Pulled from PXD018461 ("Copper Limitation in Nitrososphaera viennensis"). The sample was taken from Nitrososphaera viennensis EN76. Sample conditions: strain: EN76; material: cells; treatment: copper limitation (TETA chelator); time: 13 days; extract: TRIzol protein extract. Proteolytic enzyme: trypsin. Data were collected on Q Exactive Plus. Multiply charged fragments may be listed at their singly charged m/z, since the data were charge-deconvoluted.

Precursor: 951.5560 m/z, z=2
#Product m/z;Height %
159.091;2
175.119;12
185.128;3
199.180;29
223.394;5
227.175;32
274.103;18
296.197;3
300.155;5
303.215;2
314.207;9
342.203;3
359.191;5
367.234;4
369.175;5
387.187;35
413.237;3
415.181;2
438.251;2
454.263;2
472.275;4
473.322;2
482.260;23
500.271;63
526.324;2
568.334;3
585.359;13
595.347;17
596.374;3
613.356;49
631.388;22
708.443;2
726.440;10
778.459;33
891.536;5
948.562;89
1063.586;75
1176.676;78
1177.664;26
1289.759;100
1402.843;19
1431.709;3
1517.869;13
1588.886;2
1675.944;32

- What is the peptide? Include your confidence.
  ILSADIILDGIFGTGIKR (near certain)

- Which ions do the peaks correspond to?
  175.119 → y1+
199.180 → a2+
227.175 → b2+
274.103 → int(SAD)
296.197 → b3-H2O+
300.155 → int(ADI)
303.215 → y2+
314.207 → b3+
342.203 → int(DII)
367.234 → b4-H2O+
387.187 → int(LSAD)
413.237 → int(ADII)
472.275 → a5+
473.322 → y4+
482.260 → b5-H2O+
500.271 → b5+
585.359 → a6+
595.347 → b6-H2O+
613.356 → b6+
631.388 → y6+
726.440 → b7+
778.459 → y7+
891.536 → y8+
948.562 → y9+
1063.586 → y10+
1176.676 → y11+
1289.759 → y12+
1402.843 → y13+
1517.869 → y14+
1675.944 → y16+

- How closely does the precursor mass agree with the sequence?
  Theoretical m/z 951.5566; mass error -0.6 ppm.

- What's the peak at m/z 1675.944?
  m/z 1675.944 is assigned as y16+, that is, the last 16 residues (SADIILDGIFGTGIKR), charge 1+.

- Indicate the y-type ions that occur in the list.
  y1, y2, y4, y6, y7, y8, y9, y10, y11, y12, y13, y14 and y16.

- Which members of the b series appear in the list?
  b2, b3, b5, b6 and b7.